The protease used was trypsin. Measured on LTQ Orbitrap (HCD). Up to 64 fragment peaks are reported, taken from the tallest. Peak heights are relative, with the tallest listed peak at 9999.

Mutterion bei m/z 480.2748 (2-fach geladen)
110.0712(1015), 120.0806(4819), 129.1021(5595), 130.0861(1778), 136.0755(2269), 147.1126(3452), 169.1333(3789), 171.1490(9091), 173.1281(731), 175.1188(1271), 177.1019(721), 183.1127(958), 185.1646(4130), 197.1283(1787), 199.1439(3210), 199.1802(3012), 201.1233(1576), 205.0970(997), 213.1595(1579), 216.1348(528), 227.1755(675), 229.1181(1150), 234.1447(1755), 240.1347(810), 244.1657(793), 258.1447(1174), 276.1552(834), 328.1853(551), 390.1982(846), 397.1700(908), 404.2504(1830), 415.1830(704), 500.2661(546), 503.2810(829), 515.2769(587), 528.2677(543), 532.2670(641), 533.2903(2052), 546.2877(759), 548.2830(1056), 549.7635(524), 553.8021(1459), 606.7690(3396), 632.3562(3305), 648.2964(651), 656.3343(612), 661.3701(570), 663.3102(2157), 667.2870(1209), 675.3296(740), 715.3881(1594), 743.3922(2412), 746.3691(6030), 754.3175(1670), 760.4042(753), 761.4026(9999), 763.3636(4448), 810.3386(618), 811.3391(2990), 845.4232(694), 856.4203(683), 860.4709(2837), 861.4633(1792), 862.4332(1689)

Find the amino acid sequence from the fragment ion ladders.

The precursor at m/z 480.2748 with charge 2+ has a neutral mass of 958.535 Da.

Stepping through the y ions from the C-terminus, beginning from water plus a proton (19.018):
y1 147.1126: +128.0948 = K
y2 234.1447: +87.0321 = S
y4 404.2504: +170.1057 = a mass that would fit A + V, or G + L/I
y5 533.2903: +129.0399 = E
y6 632.3562: +99.0659 = V
y7 761.4026: +129.0464 = E
y8 860.4709: +99.0683 = V
Step from the final y ion to the whole peptide (MH+): 99.07 = V

b series | from N-terminus | start H+ (1.007):
b2 199.1439: +198.1366 = maybe V + V
b3 328.1853: +129.0414 = E

Sequence with mass gaps: VVEVE[gap 170.1057]SK.

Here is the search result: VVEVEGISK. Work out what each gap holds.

170.1057: GI, 170.106 by calculation
Calculated mass 958.534 Da; observed 958.535 Da.

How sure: secure, 99%
Assigned peaks: y1 (147.1126), y2 (234.1447), y4 (404.2504), y5 (533.2903), y6 (632.3562), y7 (761.4026), y8 (860.4709), b2 (199.1439), b3 (328.1853), y1-H2O (129.1021), y1-NH3 (130.0861), y2-H2O (216.1348), y5-H2O (515.2769), y5-H2O^2 (258.1447), y7-H2O (743.3922), a2 (171.1490), int. EVEG (415.1830)